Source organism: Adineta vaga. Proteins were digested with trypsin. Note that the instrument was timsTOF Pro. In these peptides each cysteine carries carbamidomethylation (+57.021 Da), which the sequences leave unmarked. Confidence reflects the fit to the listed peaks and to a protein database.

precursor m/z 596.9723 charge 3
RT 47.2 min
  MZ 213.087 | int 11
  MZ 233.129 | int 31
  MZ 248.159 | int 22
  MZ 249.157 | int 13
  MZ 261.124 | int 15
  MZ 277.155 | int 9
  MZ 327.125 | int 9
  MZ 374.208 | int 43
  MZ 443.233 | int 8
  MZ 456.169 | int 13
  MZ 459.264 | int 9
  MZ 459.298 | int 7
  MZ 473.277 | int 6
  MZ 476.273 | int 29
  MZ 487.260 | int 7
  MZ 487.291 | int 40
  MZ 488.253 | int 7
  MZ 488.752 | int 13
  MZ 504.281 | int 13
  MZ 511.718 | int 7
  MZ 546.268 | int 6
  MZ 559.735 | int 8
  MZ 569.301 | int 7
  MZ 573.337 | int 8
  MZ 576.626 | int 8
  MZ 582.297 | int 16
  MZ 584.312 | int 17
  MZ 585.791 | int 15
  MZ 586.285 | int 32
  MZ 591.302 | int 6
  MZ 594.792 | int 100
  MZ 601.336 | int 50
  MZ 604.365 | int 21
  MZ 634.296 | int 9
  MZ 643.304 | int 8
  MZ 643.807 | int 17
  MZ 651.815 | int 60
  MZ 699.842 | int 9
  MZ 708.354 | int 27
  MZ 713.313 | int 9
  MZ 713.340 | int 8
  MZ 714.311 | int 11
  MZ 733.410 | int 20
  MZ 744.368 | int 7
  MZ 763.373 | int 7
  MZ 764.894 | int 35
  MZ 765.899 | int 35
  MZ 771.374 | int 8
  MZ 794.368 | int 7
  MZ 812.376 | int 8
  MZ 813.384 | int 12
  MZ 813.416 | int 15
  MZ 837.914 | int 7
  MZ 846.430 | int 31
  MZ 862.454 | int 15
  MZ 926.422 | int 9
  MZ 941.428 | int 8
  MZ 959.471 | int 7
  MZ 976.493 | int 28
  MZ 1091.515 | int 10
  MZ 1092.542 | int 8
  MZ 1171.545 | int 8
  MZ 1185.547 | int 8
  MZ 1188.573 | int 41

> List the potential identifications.
PYLLNPDNDEKIETK
Reliability: 0.98
Other contenders: none in contention

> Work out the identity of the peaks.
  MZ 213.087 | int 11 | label internal PD
  MZ 233.129 | int 31 | label a2
  MZ 248.159 | int 22 | label y2
  MZ 249.157 | int 13 | label ?
  MZ 261.124 | int 15 | label b2
  MZ 277.155 | int 9 | label internal YL
  MZ 327.125 | int 9 | label ?
  MZ 374.208 | int 43 | label b3
  MZ 443.233 | int 8 | label ?
  MZ 456.169 | int 13 | label ?
  MZ 459.264 | int 9 | label ?
  MZ 459.298 | int 7 | label a4
  MZ 473.277 | int 6 | label ?
  MZ 476.273 | int 29 | label ?
  MZ 487.260 | int 7 | label ?
  MZ 487.291 | int 40 | label b4
  MZ 488.253 | int 7 | label ?
  MZ 488.752 | int 13 | label y8++
  MZ 504.281 | int 13 | label internal YLLN
  MZ 511.718 | int 7 | label ?
  MZ 546.268 | int 6 | label y9++
  MZ 559.735 | int 8 | label ?
  MZ 569.301 | int 7 | label ?
  MZ 573.337 | int 8 | label a5
  MZ 576.626 | int 8 | label ?
  MZ 582.297 | int 16 | label ?
  MZ 584.312 | int 17 | label b5-NH3
  MZ 585.791 | int 15 | label y10-H2O++
  MZ 586.285 | int 32 | label y10-NH3++
  MZ 591.302 | int 6 | label prec-NH3+++
  MZ 594.792 | int 100 | label y10++
  MZ 601.336 | int 50 | label b5
  MZ 604.365 | int 21 | label ?
  MZ 634.296 | int 9 | label ?
  MZ 643.304 | int 8 | label y11-NH3++
  MZ 643.807 | int 17 | label ?
  MZ 651.815 | int 60 | label y11++
  MZ 699.842 | int 9 | label y12-NH3++
  MZ 708.354 | int 27 | label y12++
  MZ 713.313 | int 9 | label ?
  MZ 713.340 | int 8 | label ?
  MZ 714.311 | int 11 | label ?
  MZ 733.410 | int 20 | label ?
  MZ 744.368 | int 7 | label ?
  MZ 763.373 | int 7 | label ?
  MZ 764.894 | int 35 | label y13++
  MZ 765.899 | int 35 | label ?
  MZ 771.374 | int 8 | label b13++
  MZ 794.368 | int 7 | label ?
  MZ 812.376 | int 8 | label ?
  MZ 813.384 | int 12 | label b14-NH3++
  MZ 813.416 | int 15 | label b7
  MZ 837.914 | int 7 | label y14-NH3++
  MZ 846.430 | int 31 | label y14++
  MZ 862.454 | int 15 | label y7
  MZ 926.422 | int 9 | label ?
  MZ 941.428 | int 8 | label ?
  MZ 959.471 | int 7 | label y8-NH3
  MZ 976.493 | int 28 | label y8
  MZ 1091.515 | int 10 | label y9
  MZ 1092.542 | int 8 | label ?
  MZ 1171.545 | int 8 | label b10
  MZ 1185.547 | int 8 | label ?
  MZ 1188.573 | int 41 | label y10

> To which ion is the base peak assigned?
That's y10++ at m/z 594.792, in other words the last 10 residues (PDNDEKIETK), charge 2+.

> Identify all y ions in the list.
y2, y7, y8, y9, y10, y11, y12, y13 and y14.